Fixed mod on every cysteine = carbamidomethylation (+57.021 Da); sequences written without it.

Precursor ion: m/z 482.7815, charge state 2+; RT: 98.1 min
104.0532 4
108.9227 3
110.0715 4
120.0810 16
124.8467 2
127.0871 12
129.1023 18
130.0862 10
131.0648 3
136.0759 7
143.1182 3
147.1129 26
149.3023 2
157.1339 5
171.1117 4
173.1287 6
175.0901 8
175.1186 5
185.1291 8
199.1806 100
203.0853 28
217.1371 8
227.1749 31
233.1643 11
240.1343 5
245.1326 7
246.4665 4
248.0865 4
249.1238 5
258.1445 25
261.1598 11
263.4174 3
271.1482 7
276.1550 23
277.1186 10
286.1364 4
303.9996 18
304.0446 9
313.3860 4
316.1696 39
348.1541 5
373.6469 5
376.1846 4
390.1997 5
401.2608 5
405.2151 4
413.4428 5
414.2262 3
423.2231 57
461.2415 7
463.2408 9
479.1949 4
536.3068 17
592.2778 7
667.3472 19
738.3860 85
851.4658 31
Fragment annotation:
m/z 147.11: y1+ +K
m/z 276.16: y2+ +E
m/z 423.22: y3+ +F
m/z 536.31: y4+ +I
m/z 667.35: y5+ +M
m/z 738.39: y6+ +A
m/z 851.47: y7+ +L
m/z 227.17: b2+ +IL
m/z 129.10: y1-H2O+
m/z 130.09: y1-NH3+
m/z 258.14: y2-H2O+
m/z 405.22: y3-H2O+
m/z 199.18: a2+
m/z 157.13: int. LA-CO
m/z 175.09: int. AM-CO
m/z 185.13: int. LA
m/z 203.09: int. AM
m/z 217.14: int. MI-CO
m/z 233.16: int. IF-CO
m/z 245.13: int. MI
m/z 249.12: int. FE-CO
m/z 261.16: int. IF
m/z 277.12: int. FE
m/z 316.17: int. LAM
m/z 390.20: int. IFE
m/z 104.05: M immonium
m/z 120.08: F immonium
Potential peptides:
1. ILAMIFEK, probability 99%
Modifications: none | Calculated monoisotopic mass: 963.5463 Da | Error: +2.2 ppm | Matched intensity: 79% | Backbone bonds with an ion: 7 of 7 | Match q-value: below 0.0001 | From protein: Ornithine carbamoyltransferase (argF, A0AAI8MKP2) | Residues: 42-49 | Organism: Helicobacter cinaedi | Precursor neutral mass: 963.548 Da | Residues the ladder does not order: none

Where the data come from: Source species: Helicobacter cinaedi CCUG 18818 = ATCC BAA-847. Recorded for this sample: strain: ATCC BAA-847. Protein cleavage by trypsin. Data were collected on Q Exactive HF.